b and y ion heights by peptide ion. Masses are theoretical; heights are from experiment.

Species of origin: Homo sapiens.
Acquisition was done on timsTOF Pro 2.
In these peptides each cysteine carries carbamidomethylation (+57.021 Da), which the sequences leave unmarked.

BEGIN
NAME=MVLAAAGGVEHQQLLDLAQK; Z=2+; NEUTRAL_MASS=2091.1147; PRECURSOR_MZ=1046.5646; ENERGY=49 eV
mz: 1677.892, int: 0.55 <y16>
mz: 1633.837, int: 0.05 <b16>
mz: 1606.855, int: 0.34 <y15>
mz: 1535.818, int: 0.42 <y14>
mz: 1518.810, int: 0.11 <b15>
mz: 1478.796, int: 0.47 <y13>
mz: 1421.775, int: 0.41 <y12>
mz: 1405.726, int: 1.00 <b14>
mz: 1322.706, int: 0.60 <y11>
mz: 1292.642, int: 0.29 <b13>
mz: 1193.664, int: 0.96 <y10>
mz: 1164.583, int: 0.19 <b12>
mz: 1056.605, int: 0.80 <y9>
mz: 1036.524, int: 0.31 <b11>
mz: 928.546, int: 1.00 <y8>
mz: 899.466, int: 0.36 <b10>
mz: 800.488, int: 0.68 <y7>
mz: 770.423, int: 0.33 <b9>
mz: 687.404, int: 0.61 <y6>
mz: 671.354, int: 0.54 <b8>
mz: 574.320, int: 0.26 <y5>
mz: 557.312, int: 0.40 <b6>
mz: 486.274, int: 0.61 <b5>
mz: 459.293, int: 0.66 <y4>
mz: 415.237, int: 0.49 <b4>
mz: 346.208, int: 0.76 <y3>
mz: 344.200, int: 0.36 <b3>
mz: 275.171, int: 0.43 <y2>
END

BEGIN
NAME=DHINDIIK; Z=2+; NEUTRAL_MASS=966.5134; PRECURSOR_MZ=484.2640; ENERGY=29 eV
mz: 821.415, int: 0.70 <b7>
mz: 715.435, int: 0.57 <y6>
mz: 708.331, int: 1.00 <b6>
mz: 602.351, int: 0.32 <y5>
mz: 595.247, int: 0.31 <b5>
mz: 488.308, int: 0.35 <y4>
mz: 480.220, int: 0.54 <b4>
mz: 373.281, int: 0.58 <y3>
mz: 366.177, int: 0.63 <b3>
mz: 260.197, int: 0.24 <y2>
mz: 253.093, int: 0.61 <b2>
END

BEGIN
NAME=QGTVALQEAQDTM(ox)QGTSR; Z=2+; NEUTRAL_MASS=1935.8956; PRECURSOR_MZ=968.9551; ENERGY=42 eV
mz: 1551.707, int: 0.43 <y14>
mz: 1517.690, int: 0.51 <b14>
mz: 1389.631, int: 0.28 <b13>
mz: 1367.586, int: 0.82 <y12>
mz: 1242.596, int: 0.50 <b12>
mz: 911.389, int: 1.00 <y8>
mz: 698.383, int: 0.93 <b7>
mz: 570.325, int: 0.66 <b6>
END

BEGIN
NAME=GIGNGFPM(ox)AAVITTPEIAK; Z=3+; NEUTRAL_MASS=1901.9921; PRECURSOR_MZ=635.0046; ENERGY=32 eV
mz: 866.951, int: 0.93 <y17++>
mz: 781.418, int: 0.66 <y15++>
mz: 752.908, int: 1.00 <y14++>
mz: 679.373, int: 0.72 <y13++>
END

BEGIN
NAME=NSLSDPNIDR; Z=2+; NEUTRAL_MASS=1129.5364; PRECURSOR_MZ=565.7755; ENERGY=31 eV
mz: 929.469, int: 0.44 <y8>
mz: 816.385, int: 0.65 <y7>
mz: 729.353, int: 0.70 <y6>
mz: 614.326, int: 1.00 <y5>
mz: 614.278, int: 0.68 <b6>
END